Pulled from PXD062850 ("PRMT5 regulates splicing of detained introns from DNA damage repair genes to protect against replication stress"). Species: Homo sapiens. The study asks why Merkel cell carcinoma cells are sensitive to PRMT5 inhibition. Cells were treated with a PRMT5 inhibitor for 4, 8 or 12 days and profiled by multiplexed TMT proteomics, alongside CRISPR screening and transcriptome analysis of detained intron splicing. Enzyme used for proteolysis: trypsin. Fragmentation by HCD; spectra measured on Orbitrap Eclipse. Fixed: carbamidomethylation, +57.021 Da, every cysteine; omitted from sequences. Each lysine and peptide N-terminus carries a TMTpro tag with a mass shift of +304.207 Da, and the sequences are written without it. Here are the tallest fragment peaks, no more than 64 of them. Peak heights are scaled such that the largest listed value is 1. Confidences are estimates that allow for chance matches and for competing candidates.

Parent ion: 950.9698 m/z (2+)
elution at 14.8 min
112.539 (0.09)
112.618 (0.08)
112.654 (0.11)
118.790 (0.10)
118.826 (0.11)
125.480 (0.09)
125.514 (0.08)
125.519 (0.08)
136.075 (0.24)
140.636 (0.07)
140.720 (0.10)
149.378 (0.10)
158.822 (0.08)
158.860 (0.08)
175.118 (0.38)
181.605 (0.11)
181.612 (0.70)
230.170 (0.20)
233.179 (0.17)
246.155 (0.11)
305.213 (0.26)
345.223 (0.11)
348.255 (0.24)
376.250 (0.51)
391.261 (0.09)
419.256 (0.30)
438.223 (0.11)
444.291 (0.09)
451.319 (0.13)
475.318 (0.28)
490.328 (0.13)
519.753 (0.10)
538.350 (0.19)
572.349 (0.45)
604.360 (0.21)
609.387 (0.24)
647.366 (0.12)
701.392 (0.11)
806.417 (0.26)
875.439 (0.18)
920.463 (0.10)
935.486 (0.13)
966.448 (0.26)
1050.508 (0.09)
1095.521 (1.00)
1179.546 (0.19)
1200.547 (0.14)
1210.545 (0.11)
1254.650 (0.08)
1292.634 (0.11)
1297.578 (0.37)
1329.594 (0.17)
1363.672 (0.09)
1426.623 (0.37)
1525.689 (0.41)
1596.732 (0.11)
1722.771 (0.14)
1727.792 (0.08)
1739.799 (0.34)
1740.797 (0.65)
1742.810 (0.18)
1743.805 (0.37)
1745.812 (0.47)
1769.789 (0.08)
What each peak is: 1095.52 [y9], 376.25 [b1], 572.35 [y5], 1525.69 [y13], 175.12 [y1], 1297.58 [y11], 1426.62 [y12], 475.32 [b2], 305.21 [intact tag], 966.45 [b6], 806.42 [b5], 136.08 [immonium Y], 348.26 [a1], 604.36 [b3], 1329.59 [b9], 1200.55 [b8], 935.49 [y8], 701.39 [y6], 345.22 [y3], 1210.55 [y10], 246.16 [y2], 444.29 [y4]
Peptide matches:
1. AVESDCYAEQVVAR, firm
Modified residues: only the fixed ones; Formula: C74[13C]7H130N20[15N]2O28S; Matched intensity: 47%; Backbone bonds with an ion: 12 of 13; Protein: Semaphorin-4C (SEMA4C, Q9C0C4); Protein positions: 243-256; Taxon: Homo sapiens; Observed mass: 1899.925 Da